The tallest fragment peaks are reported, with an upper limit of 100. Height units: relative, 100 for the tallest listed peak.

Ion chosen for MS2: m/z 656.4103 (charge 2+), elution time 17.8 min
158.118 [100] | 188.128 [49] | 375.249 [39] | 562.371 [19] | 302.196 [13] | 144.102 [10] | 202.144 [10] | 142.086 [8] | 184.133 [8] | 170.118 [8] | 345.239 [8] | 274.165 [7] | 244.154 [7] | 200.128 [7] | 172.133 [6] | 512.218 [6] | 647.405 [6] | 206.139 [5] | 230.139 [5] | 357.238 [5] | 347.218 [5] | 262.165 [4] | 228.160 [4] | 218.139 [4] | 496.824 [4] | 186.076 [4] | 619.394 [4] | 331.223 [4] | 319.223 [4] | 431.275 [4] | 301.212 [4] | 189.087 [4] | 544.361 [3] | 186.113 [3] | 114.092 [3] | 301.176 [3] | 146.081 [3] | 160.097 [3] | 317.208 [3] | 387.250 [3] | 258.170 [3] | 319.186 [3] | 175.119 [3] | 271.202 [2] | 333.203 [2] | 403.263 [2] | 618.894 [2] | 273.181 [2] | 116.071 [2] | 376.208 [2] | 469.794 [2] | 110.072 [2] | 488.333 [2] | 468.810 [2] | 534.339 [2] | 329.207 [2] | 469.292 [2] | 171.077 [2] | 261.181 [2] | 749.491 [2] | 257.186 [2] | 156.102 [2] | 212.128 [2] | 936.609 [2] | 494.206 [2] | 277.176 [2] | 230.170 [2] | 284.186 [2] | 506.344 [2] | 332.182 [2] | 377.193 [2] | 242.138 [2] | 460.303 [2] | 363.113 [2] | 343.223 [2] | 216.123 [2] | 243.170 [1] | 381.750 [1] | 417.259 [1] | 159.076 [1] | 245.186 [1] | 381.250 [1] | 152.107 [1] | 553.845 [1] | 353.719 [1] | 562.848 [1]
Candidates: none found

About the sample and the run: In terms of species, the sample is from Mus musculus. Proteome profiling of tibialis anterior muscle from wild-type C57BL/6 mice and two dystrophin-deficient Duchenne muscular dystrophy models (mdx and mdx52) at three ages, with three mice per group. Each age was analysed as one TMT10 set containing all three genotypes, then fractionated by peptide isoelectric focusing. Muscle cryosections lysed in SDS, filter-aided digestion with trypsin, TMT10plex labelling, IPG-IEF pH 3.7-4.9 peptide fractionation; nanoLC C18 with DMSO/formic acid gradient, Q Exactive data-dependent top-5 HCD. Conditions of this sample: strain: C57BL/6 background; material: tibialis anterior muscle; health: mixed: healthy and Duchenne muscular dystrophy models; time: 16 weeks of age; multiplexed genotypes: wild type, mdx, mdx52 (3 mice each); fraction: IEF fraction 66. Enzyme: trypsin. Spectra from Q Exactive, fragmentation method HCD.